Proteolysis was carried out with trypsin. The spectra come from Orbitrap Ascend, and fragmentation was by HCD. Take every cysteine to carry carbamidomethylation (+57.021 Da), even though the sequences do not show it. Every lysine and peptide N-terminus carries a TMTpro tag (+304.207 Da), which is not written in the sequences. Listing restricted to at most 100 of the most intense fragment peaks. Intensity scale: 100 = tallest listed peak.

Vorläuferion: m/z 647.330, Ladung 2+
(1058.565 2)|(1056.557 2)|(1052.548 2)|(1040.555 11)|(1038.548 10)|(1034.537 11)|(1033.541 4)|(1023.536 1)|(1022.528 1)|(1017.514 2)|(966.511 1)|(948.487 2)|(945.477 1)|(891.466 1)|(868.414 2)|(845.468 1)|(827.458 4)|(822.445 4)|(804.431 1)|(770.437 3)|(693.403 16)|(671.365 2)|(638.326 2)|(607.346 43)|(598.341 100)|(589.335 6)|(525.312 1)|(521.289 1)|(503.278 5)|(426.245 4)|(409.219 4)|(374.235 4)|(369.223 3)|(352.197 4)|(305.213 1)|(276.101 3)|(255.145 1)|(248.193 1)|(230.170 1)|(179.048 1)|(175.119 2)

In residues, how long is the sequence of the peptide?
The peptide has 9 residues.

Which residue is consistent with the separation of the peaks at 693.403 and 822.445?
The peaks are 129.042 apart, matching glutamate (E) with residue mass 129.043.

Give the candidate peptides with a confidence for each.
1) S[Phospho]EPAVGPPR (confidence 99%)

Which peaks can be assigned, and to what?
175.12 [y1], 369.22 [y3], 426.25 [y4], 525.31 [y5], 693.40 [y7], 822.45 [y8], 868.41 [b5], 255.15 [y2-NH3], 352.20 [y3-NH3], 409.22 [y4-NH3], 804.43 [y8-H2O], 503.28 [b2-H3PO4], 671.37 [b4-H3PO4], 770.44 [b5-H3PO4], 827.46 [b6-H3PO4], 598.34 [precursor-H3PO4++], 638.33 [precursor-H2O++], 305.21 [whole tag]

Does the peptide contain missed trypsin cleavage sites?
None were missed.

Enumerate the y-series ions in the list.
y1, y3, y4, y5, y7 and y8.